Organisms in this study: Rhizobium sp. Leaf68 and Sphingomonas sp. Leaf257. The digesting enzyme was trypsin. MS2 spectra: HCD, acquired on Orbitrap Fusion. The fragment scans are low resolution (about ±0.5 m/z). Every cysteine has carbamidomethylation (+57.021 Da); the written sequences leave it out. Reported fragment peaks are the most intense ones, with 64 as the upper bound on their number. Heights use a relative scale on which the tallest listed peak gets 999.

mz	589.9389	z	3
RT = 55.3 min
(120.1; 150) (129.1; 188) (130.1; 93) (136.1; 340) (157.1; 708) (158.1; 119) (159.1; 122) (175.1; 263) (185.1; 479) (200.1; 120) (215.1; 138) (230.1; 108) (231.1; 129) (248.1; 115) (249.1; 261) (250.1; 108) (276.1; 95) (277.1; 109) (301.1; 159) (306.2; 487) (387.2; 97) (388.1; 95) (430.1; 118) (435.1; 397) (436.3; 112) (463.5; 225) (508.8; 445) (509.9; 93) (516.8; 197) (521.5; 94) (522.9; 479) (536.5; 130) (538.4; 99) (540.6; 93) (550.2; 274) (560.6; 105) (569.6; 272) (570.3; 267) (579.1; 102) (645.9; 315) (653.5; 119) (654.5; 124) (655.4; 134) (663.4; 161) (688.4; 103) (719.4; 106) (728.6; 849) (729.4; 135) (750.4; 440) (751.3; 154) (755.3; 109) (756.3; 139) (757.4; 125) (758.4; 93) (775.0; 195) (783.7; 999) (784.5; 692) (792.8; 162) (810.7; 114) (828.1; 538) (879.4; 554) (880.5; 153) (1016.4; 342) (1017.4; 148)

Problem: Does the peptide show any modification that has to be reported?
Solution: No, there is none to report.

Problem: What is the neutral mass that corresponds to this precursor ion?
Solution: 1766.795 Da, where the mass equals 3 times (m/z − 1.00728).

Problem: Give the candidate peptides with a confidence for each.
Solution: LAQFEYHESIDEMR, very strong, 99%

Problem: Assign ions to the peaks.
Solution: {"y_1": 175.1, "y_2": 306.2, "y_3": 435.1, "y_4": 550.2, "y_5": 663.4, "y_6": 750.4, "y_7": 879.4, "y_8": 1016.4, "y_8(2+)": 508.8, "y_11(2+)": 728.6, "y_13(2+)": 828.1, "b_2": 185.1, "y_1-H2O or a_2": 157.1, "immonium F": 120.1, "immonium Y": 136.1, "y_3+i": 436.3, "y_6+i": 751.3, "y_7+i": 880.5, "y_8+i": 1017.4}

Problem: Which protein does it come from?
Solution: Bacterioferritin (bfr, A0ABU5LL74, Sphingomonas sanguinis), residues 42 to 55 (other genes whose proteins hold it: 1).

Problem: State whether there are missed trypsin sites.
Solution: Missed sites: 0.

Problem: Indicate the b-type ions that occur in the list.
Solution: b2.

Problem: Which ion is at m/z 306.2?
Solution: m/z 306.2 is assigned as y_2, that is, the last 2 residues (MR), charge 1+.